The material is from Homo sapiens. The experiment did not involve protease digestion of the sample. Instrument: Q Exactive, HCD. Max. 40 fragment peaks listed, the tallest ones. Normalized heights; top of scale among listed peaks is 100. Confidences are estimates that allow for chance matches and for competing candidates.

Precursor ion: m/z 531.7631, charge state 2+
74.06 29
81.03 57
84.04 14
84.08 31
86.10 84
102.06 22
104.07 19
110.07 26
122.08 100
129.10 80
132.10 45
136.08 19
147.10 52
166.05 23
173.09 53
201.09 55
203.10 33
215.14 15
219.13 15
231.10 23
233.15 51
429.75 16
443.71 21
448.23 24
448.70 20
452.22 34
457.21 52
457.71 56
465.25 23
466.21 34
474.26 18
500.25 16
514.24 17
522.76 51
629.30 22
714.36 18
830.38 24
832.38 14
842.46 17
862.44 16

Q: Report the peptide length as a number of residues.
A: 9 residues in total.

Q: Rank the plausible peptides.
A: AEKHYSNTL (0.99)

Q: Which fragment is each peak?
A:
74.06,immonium T
84.04,immonium E-H2O
84.08,immonium K-NH3
86.10,immonium L/I
102.06,immonium E
110.07,immonium H
132.10,y1
136.08,immonium Y
173.09,a2
201.09,b2
215.14,y2-H2O
233.15,y2
448.23,b4-H2O
457.21,b8-H2O 2+
457.71,b8-NH3 2+
466.21,b8 2+
522.76,precursor-H2O 2+
629.30,b5
830.38,b7
862.44,y7

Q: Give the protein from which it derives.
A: Protein FAM161A (FAM161A, Q3B820), residues 568 to 576.

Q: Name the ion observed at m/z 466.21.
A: m/z 466.21 corresponds to b8 2+, i.e. the first 8 residues (AEKHYSNT), charge 2+.